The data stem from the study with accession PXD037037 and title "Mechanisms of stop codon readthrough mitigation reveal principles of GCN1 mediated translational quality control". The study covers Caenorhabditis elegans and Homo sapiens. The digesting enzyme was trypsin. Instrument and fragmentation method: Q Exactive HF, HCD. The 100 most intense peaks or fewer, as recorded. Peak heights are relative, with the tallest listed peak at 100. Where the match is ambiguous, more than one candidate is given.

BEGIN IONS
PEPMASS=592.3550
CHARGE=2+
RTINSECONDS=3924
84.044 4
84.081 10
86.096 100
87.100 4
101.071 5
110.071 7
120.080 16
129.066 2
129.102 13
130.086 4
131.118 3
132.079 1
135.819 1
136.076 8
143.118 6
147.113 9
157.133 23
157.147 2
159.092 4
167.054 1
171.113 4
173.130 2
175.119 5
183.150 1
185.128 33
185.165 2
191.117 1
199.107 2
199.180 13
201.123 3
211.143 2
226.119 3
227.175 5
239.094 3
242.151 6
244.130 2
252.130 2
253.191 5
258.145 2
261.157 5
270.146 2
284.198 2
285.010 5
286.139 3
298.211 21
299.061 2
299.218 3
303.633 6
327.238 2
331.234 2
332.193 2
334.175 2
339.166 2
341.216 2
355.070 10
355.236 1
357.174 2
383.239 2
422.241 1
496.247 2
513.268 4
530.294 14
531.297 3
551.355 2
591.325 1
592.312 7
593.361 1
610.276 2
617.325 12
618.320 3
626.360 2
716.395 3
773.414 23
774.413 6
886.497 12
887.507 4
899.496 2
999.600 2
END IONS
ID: ALILGVSPTANK, 99%
Modifications: none
Calculated monoisotopic mass: 1182.6972 Da
Precursor mass error: -1.5 ppm
Bond coverage: 9 of 11
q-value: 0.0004
Protein: Mitochondrial import inner membrane translocase subunit TIM14 (DNAJC19, Q96DA6)
Position in protein: 64-75
Taxon: Homo sapiens
Measured neutral mass: 1182.695 Da
Annotation: 147.11 [y1], 261.16 [y2], 332.19 [y3], 530.29 [y5], 617.33 [y6], 716.40 [y7], 773.41 [y8], 886.50 [y9], 185.13 [b2], 298.21 [b3], 129.10 [y1-18], 130.09 [y1-17], 244.13 [y2-17], 513.27 [y5-17], 157.13 [a2], 143.12 [int LG-28], 171.11 [int LG], 199.11 [int PT], 199.18 [int LI-28], 227.18 [int LI], 270.15 [int PTA], 284.20 [int ILG], 286.14 [int SPT], 84.08 [immonium K-17], 86.10 [immonium L/I], 87.10 [immonium L/I+i], 299.22 [b3+i], 531.30 [y5+i], 774.41 [y8+i], 887.51 [y9+i]